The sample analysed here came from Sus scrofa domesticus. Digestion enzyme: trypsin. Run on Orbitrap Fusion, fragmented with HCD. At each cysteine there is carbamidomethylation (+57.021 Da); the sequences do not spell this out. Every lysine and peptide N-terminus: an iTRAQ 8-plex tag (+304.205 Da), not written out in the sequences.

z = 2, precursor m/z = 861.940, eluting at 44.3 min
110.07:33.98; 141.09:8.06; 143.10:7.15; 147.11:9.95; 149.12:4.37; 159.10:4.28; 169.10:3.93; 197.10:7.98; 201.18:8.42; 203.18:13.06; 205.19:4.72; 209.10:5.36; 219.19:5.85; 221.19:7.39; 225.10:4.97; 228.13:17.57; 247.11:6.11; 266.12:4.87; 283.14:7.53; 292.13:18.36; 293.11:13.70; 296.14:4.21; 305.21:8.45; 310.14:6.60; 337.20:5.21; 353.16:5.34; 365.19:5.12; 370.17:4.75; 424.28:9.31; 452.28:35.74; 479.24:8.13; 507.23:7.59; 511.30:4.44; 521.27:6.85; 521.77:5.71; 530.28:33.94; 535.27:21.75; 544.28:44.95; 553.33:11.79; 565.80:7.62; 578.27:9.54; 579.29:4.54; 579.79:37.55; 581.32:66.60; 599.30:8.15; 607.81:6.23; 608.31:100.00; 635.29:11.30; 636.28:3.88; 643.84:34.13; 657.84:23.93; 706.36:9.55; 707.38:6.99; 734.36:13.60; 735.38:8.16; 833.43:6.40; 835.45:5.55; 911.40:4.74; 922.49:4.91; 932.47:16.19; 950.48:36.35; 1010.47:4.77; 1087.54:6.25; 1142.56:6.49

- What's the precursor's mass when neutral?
  Multiplying (m/z − 1.00728) by 2 gives a neutral mass of 1721.865 Da.

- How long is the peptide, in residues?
  It has 13 residues.

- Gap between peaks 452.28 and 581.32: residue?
  A residue mass of 129.04, that of glutamate (E), matches the observed gap of 129.04.

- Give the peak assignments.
  y2 at 310.14 | y11 at 1142.56 | b1 at 452.28 | b2 at 581.32 | b6 at 950.48 | b7 at 1087.54 | b7 2+ at 544.28 | b8 2+ at 579.79 | b9 2+ at 608.31 | b10 2+ at 657.84 | b11 2+ at 707.38 | y2-H2O at 292.13 | y2-NH3 at 293.11 | b6-H2O at 932.47 | b7-H2O 2+ at 535.27 | b9-H2O 2+ at 599.30 | a1 at 424.28 | a2 at 553.33 | a6 at 922.49 | int SH-CO at 197.10 | int HA at 209.10 | int SH at 225.10 | int VQ at 228.13 | int HAG at 266.12 | int PGQ at 283.14 | int SHA at 296.14 | int QSH at 353.16 | int HAGV at 365.19 | int PGQS at 370.17 | int PGQSH at 507.23 | int PGQSHA at 578.27 | imm(H) at 110.07

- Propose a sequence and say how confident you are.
  * FEPGQSHAGVVQY [99%]

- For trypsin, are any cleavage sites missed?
  The peptide contains none.

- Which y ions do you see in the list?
  y2 and y11.

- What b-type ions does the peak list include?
  b1, b2, b6, b7, b8, b9, b10 and b11.